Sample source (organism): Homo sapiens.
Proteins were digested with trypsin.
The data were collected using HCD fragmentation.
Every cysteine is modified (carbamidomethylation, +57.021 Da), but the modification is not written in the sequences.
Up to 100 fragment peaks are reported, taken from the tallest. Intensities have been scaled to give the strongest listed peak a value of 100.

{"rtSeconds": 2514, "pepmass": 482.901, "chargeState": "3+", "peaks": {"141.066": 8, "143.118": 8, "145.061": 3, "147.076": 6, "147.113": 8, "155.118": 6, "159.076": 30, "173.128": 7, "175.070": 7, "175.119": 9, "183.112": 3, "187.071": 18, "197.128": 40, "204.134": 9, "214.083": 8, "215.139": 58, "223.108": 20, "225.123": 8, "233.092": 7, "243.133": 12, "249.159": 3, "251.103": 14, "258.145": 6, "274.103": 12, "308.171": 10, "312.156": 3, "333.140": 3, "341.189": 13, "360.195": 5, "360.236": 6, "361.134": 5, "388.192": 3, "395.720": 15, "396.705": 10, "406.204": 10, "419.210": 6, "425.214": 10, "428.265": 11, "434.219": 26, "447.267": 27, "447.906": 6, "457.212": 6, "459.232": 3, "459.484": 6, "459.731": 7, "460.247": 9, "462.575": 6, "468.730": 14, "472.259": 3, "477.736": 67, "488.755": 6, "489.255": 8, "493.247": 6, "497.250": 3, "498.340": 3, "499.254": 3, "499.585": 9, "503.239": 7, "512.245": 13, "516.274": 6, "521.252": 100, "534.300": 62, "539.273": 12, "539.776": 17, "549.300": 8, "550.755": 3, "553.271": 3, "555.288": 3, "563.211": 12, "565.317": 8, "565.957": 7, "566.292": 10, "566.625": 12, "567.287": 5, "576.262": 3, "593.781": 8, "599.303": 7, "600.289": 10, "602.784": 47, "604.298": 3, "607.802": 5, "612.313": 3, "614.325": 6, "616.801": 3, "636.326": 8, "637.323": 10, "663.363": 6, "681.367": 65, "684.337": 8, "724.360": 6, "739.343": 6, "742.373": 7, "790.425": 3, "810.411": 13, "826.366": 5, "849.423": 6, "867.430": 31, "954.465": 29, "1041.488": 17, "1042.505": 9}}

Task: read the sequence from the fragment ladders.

The precursor at m/z 482.901 with charge 3+ has a neutral mass of 1445.681 Da.

The y series goes from the C-terminus, and its starting value is water plus a proton (19.018):
y1 147.113: +128.095 = K
y3 360.236: +213.123 = perhaps G + R, or N + V (order unknown)
y4 447.267: +87.031 = S
y5 534.300: +87.033 = S
y6 681.367: +147.067 = F
y7 810.411: +129.044 = E
y8 867.430: +57.019 = G
y9 954.465: +87.035 = S
y10 1041.488: +87.023 = S
Last y ion to whole peptide (MH+): 405.20 = an unassigned stretch

What the steps support is [gap 405.20]SSGEFSS[gap 213.123]K; they leave the rest open.

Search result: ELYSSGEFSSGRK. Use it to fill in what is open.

ELY weighs 405.190, for the gap of 405.20.
GR weighs 213.123, for the gap of 213.123.
Whole peptide: calculated 1445.679 Da, measured 1445.681.

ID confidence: 0.99
Matched peaks:
y(1) 147.113
y(3) 360.236
y(4) 447.267
y(5) 534.300
y(6) 681.367
y(6)++ 341.189
y(7) 810.411
y(8) 867.430
y(8)++ 434.219
y(9) 954.465
y(9)++ 477.736
y(10) 1041.488
y(10)++ 521.252
y(11)++ 602.784
b(2) 243.133
y(6)-H2O 663.363
y(7)-H2O++ 396.705
y(8)-H2O 849.423
y(8)-H2O++ 425.214
y(9)-H2O++ 468.730
y(10)-H2O++ 512.245
y(11)-H2O++ 593.781
b(2)-H2O 225.123
a(2) 215.139
SG internal 145.061
SS-CO internal 147.076
GE-CO internal 159.076
SS internal 175.070
GE internal 187.071
YS-CO internal 223.108
YS-H2O internal 233.092
YS internal 251.103
SGE internal 274.103
SSGE internal 361.134
SSGR internal 388.192